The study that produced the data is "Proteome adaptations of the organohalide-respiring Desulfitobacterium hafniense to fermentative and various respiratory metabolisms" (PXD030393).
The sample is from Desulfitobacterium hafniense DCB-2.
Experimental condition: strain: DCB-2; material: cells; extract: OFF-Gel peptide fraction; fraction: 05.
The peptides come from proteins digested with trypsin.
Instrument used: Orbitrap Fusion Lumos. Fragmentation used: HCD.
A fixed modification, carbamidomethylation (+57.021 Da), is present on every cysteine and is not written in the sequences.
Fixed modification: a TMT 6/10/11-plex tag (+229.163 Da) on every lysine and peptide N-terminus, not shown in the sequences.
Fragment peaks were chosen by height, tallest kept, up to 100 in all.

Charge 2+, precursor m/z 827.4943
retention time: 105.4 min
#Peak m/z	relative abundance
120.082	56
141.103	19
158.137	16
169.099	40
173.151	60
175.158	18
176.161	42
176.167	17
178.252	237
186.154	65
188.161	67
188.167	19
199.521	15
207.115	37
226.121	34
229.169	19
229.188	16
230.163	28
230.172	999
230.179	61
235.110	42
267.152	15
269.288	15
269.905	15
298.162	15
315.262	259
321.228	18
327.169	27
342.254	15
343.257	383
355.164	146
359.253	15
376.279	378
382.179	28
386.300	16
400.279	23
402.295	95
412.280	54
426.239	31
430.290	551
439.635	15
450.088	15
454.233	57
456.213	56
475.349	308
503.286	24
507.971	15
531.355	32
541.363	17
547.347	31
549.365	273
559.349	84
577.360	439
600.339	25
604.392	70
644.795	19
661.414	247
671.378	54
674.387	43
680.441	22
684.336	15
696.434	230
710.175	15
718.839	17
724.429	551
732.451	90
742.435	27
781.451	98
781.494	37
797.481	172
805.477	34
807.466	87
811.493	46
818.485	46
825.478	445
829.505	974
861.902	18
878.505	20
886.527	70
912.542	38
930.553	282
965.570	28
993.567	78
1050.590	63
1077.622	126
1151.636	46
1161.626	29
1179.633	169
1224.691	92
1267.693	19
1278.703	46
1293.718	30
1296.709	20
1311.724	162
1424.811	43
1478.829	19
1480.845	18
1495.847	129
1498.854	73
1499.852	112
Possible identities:
  LSFFTPAGEVK, 99%
Mods: only the fixed ones
Elemental formula: C73[13C]8H126N14[15N]2O20
Intensity explained: 81%
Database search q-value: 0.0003
From protein: Oligopeptide/dipeptide ABC transporter, ATPase subunit (Dhaf_3018, B8FZY0)
Observed mass: 1652.974 Da
Stretches of unproven order: none
Explained peaks:
intact tag	230.172
y6	829.505
b2	430.290
b4	724.429
b5	825.478
b3	577.360
b1	343.257
y1	376.279
y2	475.349
y7	930.553
a3	549.365
a1	315.262
y4	661.414
a4	696.434
a5	797.481
b9	1179.633
y10	1311.724
int PAGE	355.164
y8	1077.622
a2	402.295
y9	1224.691
y5	732.451
b5-H2O	807.466
b3-H2O	559.349
b7	993.567
y3	604.392
b8	1050.590
int PAGEV	454.233
Imm-F	120.082
b2-H2O	412.280
a9	1151.636
precursor-H2O²⁺	818.485
b10	1278.703
y6-H2O	811.493
int SF	235.110
int PA	169.099
y7-H2O	912.542
int SF-CO	207.115
int PAG	226.121
y10-H2O	1293.718
b9-H2O	1161.626
a7	965.570
int SFF	382.179
int TPAG	327.169
int PA-CO	141.103
y1-NH3	359.253